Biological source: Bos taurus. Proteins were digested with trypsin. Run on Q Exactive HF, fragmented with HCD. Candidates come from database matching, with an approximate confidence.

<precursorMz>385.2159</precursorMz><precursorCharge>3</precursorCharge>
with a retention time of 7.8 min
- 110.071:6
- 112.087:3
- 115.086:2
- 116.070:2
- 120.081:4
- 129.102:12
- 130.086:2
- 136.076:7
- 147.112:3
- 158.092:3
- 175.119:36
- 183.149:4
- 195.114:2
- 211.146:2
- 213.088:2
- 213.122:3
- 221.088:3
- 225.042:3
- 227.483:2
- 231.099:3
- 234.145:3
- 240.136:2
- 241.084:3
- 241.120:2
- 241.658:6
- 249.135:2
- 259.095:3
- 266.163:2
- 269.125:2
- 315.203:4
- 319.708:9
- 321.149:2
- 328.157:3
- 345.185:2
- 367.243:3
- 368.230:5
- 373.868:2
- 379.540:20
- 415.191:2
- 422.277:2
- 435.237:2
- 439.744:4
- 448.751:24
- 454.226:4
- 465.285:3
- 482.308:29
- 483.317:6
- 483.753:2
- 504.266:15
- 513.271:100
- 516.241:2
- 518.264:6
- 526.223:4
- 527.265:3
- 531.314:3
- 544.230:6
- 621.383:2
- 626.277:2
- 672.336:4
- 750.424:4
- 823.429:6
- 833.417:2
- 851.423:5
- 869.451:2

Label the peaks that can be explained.
  513.271 y8^2
  175.119 y1
  482.308 y4
  448.751 y7^2
  379.540 precursor-NH3^3
  504.266 y8-H2O^2
  319.708 y5^2
  241.658 y4^2
  368.230 y3-NH3
  439.744 y7-H2O^2
  750.424 y6-NH3
  672.336 b5
  183.149 int. PL-CO
  158.092 y1-NH3
  465.285 y4-NH3
  328.157 b5-NH3^2
  367.243 y3-H2O
  112.087 imm. R-NH3
  241.120 b2-NH3
  211.146 int. PL
  621.383 y5-NH3
  415.191 int. EER
  240.136 b2-H2O
  195.114 int. PP

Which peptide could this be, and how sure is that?
KEEERPPLR
Match confidence: confident, 99%

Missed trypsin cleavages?
1; cleavage was missed after K1.

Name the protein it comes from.
Coatomer subunit beta (COPB1, A0JN39), residues 535 to 543.

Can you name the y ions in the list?
y1, y4, y5, y7 and y8.